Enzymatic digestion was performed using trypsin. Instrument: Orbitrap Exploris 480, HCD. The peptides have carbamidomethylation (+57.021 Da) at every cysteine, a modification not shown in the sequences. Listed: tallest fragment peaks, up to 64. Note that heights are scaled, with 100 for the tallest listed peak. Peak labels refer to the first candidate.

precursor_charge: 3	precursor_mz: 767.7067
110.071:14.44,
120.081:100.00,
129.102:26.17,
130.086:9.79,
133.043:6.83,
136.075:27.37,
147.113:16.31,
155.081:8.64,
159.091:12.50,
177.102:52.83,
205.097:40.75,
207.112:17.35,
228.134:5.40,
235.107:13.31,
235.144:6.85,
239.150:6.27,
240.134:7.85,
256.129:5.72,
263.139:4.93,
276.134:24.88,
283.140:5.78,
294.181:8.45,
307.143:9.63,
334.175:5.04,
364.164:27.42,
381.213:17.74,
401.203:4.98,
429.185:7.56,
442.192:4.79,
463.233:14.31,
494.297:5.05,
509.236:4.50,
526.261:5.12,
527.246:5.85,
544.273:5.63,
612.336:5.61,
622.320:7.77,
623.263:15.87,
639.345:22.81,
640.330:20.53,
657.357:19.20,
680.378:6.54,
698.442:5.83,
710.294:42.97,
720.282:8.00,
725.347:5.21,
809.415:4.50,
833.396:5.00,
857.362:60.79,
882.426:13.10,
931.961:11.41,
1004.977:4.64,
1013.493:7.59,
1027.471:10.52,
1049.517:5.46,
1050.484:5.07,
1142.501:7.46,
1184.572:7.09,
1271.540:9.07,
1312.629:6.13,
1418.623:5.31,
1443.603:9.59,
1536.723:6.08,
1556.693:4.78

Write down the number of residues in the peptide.
Residues: 19.

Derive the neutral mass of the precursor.
Subtract 1.00728 from the m/z and multiply the result by 3: 2300.098 Da.

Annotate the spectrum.
110.071: Imm-H
120.081: Imm-F
129.102: y1-H2O
130.086: y1-NH3
136.075: Imm-Y
147.113: y1
159.091: Imm-W
177.102: a2
205.097: b2
207.112: int AY-CO
228.134: int VQ
235.107: int AY
235.144: int YV-CO
263.139: int YV
276.134: b3
294.181: y2
334.175: int AYV
381.213: y3
494.297: y4
680.378: y5
725.347: y11++
809.415: y6
882.426: y14++
931.961: y15++
1004.977: y16-NH3++
1013.493: y16++
1184.572: y9
1312.629: y10
1536.723: y12

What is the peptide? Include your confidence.
GFAYVVQSHQNNFEWISFK
Match confidence: secure

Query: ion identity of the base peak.
For m/z 120.081, the assignment is Imm-F: the immonium ion of phenylalanine.

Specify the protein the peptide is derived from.
Cruciferin CRU1 (CRU1, P33525, Brassica napus), residues 426 to 444 (shared; other genes: 6).

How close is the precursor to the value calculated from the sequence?
The m/z should be 767.7078 in theory, so the error is -1.4 ppm.